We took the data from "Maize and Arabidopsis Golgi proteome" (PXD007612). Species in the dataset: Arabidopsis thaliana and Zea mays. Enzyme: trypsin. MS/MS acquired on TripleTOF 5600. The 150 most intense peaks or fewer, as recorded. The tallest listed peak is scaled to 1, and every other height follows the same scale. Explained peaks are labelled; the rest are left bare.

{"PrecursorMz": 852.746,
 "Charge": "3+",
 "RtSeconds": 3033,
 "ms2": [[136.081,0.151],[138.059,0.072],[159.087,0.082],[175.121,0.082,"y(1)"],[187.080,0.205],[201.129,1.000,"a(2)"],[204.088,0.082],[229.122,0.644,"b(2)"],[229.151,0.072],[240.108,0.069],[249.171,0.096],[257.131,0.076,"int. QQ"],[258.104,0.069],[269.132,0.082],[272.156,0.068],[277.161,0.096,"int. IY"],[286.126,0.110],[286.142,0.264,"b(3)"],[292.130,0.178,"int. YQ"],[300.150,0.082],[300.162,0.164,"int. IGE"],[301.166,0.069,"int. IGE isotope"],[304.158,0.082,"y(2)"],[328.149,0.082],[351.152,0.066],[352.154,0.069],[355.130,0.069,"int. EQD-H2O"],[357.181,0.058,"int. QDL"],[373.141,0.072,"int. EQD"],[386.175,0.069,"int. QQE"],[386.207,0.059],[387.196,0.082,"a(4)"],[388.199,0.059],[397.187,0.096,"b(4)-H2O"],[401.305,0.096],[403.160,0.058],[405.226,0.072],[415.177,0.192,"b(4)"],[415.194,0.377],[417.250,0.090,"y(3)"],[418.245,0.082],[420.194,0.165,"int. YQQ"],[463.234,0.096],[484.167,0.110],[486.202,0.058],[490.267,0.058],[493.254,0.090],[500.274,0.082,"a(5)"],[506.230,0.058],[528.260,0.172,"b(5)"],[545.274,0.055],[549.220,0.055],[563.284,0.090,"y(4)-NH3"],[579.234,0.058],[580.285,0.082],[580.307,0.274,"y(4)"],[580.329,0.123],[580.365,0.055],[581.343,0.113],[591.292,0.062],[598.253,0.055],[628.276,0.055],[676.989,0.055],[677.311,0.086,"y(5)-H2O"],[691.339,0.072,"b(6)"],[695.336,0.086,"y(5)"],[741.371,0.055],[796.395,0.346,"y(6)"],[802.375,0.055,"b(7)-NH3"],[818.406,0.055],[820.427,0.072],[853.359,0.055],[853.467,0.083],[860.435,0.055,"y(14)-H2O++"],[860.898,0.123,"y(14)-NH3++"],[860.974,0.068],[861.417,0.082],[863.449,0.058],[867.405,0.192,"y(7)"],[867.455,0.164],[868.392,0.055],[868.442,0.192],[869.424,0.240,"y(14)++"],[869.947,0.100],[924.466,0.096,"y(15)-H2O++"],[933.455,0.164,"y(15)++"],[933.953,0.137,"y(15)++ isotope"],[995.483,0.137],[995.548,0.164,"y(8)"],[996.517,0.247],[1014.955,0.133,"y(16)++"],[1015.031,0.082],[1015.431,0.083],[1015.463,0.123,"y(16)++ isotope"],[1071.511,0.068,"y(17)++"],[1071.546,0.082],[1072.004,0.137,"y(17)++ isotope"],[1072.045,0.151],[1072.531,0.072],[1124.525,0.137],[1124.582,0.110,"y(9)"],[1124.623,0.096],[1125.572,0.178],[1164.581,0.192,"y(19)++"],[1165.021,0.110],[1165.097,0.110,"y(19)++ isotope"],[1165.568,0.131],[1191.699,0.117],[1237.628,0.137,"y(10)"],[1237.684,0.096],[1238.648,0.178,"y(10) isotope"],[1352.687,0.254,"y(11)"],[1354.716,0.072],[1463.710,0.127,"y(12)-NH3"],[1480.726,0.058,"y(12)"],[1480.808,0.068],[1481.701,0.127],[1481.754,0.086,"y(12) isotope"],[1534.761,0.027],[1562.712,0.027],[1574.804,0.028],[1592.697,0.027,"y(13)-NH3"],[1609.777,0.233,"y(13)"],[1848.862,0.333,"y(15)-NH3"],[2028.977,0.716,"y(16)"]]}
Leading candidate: DIGEIYQQEQDLEKATDYLER
P(correct): 0.99
Other contenders: none
Modified residues: none | Molecular formula: C110H170N28O42 | Share of listed intensity explained: 58% | Bond coverage: 19 of 20 | Neutral mass: 2555.216 Da | Stretches of unproven order: D1-I2